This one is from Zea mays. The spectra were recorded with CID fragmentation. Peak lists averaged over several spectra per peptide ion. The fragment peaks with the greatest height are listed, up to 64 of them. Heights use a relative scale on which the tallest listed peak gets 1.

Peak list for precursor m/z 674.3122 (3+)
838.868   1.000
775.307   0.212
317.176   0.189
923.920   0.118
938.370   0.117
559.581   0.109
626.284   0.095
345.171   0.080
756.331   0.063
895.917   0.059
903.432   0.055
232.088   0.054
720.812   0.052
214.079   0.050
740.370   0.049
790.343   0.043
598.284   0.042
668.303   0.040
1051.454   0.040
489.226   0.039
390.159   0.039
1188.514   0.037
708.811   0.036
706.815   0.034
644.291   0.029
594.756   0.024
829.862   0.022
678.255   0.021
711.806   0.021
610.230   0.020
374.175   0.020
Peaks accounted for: 374.18 is y3 +HAF; 678.26 is y6 +GC[Carbamidomethyl]S; 775.31 is y7 +P; 938.37 is y8 +Y; 1051.45 is y9 +I; 1188.51 is y10 +H; 594.76 is y10^2; 644.29 is y11^2 +V; 708.81 is y12^2 +E; 790.34 is y13^2 +Y; 838.87 is y14^2 +P; 923.92 is y16^2 +GI; 232.09 is b3 +SSG; 345.17 is b4 +I; 829.86 is y14-18^2; 214.08 is b3-18; 317.18 is a4; 668.30 is prec-18^3; 390.16 is int. PYE; 489.23 is int. PYEV; 610.23 is int. PGC[Carbamidomethyl]SHA; 626.28 is int. PYEVH
Likeliest peptide: SSGIPYEVHIYPGC[Carbamidomethyl]SHAF, probability 99%
Modifications: carbamidomethylation on C14 | Elemental formula: C92H129N23O27S | Calculated mass: 2019.9149 Da | Matched intensity: 83% | Order not fixed by the main ion series: G13-S15, H16-F18